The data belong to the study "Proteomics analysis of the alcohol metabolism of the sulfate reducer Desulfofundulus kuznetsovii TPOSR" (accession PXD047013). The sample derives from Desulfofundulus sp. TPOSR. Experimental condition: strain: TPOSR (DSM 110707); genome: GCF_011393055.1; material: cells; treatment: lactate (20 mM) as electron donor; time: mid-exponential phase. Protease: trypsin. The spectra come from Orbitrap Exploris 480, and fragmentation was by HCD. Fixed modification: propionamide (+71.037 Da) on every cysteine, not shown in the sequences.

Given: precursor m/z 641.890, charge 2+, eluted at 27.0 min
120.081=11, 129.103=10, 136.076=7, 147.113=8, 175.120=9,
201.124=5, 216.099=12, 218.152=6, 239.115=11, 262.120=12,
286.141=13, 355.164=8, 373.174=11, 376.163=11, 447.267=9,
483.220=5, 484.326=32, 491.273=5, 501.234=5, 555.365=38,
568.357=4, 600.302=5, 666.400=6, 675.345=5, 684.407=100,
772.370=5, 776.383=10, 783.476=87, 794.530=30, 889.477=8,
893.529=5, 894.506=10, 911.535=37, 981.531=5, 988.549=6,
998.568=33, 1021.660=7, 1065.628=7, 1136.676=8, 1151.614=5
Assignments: 147.113 [y1], 218.152 [y2], 794.530 [y7], 1021.660 [y9], 568.357 [y10^2], 262.120 [b2], 376.163 [b3], 1065.628 [b9], 1136.676 [b10], 129.103 [y1-H2O], 201.124 [y2-NH3], 120.081 [immonium F]
Sequence: FNNIPRPLLAK
Chance of being right: 0.99
Mods: none
Calculated monoisotopic mass: 1281.7557 Da
Residues the ladder does not order: P5-L9